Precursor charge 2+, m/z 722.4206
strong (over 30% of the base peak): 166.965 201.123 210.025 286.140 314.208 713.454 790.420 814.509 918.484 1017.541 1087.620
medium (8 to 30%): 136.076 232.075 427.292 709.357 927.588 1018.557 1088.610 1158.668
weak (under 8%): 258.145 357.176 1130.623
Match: SLLLVQPGQVFSR, 90%
Modified residues: none
Molecular formula: C66H110N18O18
Intensity explained: 47%
Bond coverage: 5 of 12
Protein: Outer membrane protein assembly factor BamA (bamA, Q88HI4)
Residues: 285-297
Observed mass: 1442.827 Da
Order not shown by the fragments: S1-L2, P7-R13
Fragment annotation:
* 790.420 = y7
* 314.208 = b3
* 918.484 = y8
* 201.123 = b2
* 1017.541 = y9
* 427.292 = b4
* 1130.623 = y10

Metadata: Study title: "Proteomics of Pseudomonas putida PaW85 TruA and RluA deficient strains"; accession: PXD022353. Taxonomy: Pseudomonas putida KT2440. Recorded for this sample: strain: PaW85 (KT2440 isogenic); material: whole cells; genotype: rluA deletion; medium: M9 glucose + casamino acids; time: mid-log phase. Proteins were cut into peptides with trypsin. Instrument for these spectra: LTQ Orbitrap XL.